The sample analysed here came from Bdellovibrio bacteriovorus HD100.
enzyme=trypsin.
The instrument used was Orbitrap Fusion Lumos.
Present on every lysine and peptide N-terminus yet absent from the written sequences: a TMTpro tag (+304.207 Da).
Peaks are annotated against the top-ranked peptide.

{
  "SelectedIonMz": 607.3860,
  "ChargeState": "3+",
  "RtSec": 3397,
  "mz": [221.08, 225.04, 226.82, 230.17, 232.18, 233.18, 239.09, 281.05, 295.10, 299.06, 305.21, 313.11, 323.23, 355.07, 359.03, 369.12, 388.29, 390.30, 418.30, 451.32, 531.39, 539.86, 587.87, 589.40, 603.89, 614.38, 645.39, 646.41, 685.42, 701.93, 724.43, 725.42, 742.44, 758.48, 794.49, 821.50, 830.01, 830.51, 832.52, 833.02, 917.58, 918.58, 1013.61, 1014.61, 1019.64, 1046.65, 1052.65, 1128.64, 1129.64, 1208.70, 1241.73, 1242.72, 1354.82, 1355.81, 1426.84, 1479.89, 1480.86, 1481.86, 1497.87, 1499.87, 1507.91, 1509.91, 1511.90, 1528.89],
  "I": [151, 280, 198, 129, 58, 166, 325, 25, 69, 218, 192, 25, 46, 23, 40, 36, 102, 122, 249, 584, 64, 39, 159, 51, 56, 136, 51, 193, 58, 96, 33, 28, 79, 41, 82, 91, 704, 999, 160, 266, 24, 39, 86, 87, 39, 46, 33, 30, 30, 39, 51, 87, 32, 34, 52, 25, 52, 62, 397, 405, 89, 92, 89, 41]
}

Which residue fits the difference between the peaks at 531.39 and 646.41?
The gap amounts to 115.02; the matching residue is aspartate (D) at residue mass 115.03.

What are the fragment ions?
451.32 is y(1) +K | 614.38 is y(2) +Y | 742.44 is y(3) +Q | 587.87 is y(4) 2+ +K | 645.39 is y(5) 2+ +D | 701.93 is y(6) 2+ +I | 418.30 is b(1) +I | 531.39 is b(2) +I | 646.41 is b(3) +D | 539.86 is b(4) 2+ +K | 603.89 is b(5) 2+ +Q | 685.42 is b(6) 2+ +Y | 724.43 is y(3)-H2O | 725.42 is y(3)-NH3 | 390.30 is a(1) | 305.21 is cleaved tag

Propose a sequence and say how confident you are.
IIDKQYK (prob. 99%)

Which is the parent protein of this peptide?
Uncharacterized protein (Bd2927, Q6MJ56), residues 304 to 310.

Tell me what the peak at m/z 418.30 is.
The m/z 418.30 peak is b(1), meaning the first residue (I), charge 1+.